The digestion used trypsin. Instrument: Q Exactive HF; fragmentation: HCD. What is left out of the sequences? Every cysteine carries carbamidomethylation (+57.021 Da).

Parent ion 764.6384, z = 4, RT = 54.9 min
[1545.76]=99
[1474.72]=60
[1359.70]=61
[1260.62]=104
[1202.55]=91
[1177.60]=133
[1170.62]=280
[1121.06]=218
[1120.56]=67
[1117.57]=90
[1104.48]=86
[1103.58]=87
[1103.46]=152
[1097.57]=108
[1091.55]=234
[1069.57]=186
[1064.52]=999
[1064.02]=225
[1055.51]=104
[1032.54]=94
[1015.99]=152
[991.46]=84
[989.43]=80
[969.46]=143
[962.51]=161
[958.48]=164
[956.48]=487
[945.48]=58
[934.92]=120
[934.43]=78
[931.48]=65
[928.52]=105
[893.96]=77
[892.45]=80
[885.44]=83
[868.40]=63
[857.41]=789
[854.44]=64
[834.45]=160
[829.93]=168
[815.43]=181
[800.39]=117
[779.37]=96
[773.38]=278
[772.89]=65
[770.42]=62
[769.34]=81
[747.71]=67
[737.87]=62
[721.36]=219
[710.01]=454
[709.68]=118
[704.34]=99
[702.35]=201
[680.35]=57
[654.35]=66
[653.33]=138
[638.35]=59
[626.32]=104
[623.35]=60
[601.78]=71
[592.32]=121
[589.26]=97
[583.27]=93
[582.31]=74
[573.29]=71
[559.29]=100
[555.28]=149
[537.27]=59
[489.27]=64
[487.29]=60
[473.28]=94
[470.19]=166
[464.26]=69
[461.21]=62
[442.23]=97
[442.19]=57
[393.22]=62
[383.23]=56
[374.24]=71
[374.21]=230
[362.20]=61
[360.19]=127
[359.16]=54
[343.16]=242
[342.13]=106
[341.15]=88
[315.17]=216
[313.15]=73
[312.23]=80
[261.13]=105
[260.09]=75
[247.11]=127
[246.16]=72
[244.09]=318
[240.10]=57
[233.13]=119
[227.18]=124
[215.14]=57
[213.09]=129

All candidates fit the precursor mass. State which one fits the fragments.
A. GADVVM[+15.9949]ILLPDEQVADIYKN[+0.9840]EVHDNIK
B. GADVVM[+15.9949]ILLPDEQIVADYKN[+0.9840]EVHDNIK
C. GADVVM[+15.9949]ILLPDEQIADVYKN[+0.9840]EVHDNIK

C, sequence GADVVM[+15.9949]ILLPDEQIADVYKN[+0.9840]EVHDNIK. Matching the b and y ions to the spectrum gives 23 for A, 25 for B and 28 for C.

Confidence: 98%
Labelled peaks:
b3	244.09
a4	315.17
PDE internal	342.13
b4	343.16
VM[+15.9949]I internal	360.19
M[+15.9949]IL internal	374.21
y3	374.24
b5	442.23
DVVM[+15.9949] internal	461.21
PDEQ internal	470.19
VM[+15.9949]IL internal	473.28
M[+15.9949]ILL internal	487.29
y4	489.27
PDEQI internal	583.27
b6	589.26
y5	626.32
b7-CH4SO	638.35
y11++	680.35
b7	702.35
y18+++	710.01
y12++	737.87
y19+++	747.71
y13++	773.38
b8	815.43
y14++	829.93
y7	854.44
y15-NH3++	885.44
y15++	893.96
b9	928.52
y16++	958.48
y8	969.46
y17++	1015.99
y18-H2O++	1055.51
y18++	1064.52
y19++	1121.06
y20++	1177.60
y10	1260.62
y11	1359.70
y12	1474.72
y13	1545.76